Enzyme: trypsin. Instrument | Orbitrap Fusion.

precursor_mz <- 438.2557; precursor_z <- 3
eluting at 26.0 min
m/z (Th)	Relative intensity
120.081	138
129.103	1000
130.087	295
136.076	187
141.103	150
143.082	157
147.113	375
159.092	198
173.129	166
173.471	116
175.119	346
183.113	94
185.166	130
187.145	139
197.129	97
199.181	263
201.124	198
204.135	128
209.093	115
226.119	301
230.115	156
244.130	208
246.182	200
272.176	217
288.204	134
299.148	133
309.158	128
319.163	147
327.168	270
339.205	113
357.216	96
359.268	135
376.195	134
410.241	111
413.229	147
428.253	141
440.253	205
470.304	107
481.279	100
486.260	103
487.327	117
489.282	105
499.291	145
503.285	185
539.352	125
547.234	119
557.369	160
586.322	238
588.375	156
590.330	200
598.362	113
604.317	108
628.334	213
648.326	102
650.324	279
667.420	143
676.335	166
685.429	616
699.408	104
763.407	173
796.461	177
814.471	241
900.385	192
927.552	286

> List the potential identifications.
1) AADKLEPTQIVK	99%

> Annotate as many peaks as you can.
y1 +K at 147.113 | y2 +V at 246.182 | y3 +I at 359.268 | y4 +Q at 487.327 | y5 +T at 588.375 | y6 +P at 685.429 | y7 +E at 814.471 | y8 +L at 927.552 | b2 +AA at 143.082 | b5 +DKL at 499.291 | b6 +E at 628.334 | y1-H2O at 129.103 | y1-NH3 at 130.087 | y4-NH3 at 470.304 | y6-H2O at 667.420 | y7-H2O at 796.461 | b5-H2O at 481.279 | a3 at 230.115 | int. PTQ-H2O at 309.158 | int. PTQ at 327.168 | int. DKL at 357.216 | int. ADKL at 428.253 | int. PTQI at 440.253 | int. DKLE at 486.260

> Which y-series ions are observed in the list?
y1, y2, y3, y4, y5, y6, y7 and y8.

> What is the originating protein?
BPI fold containing family B member 1 (BPIFB1, A0A4X1T1S8), residues 323 to 334.

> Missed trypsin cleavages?
Yes, 1; the enzyme did not cut after K4.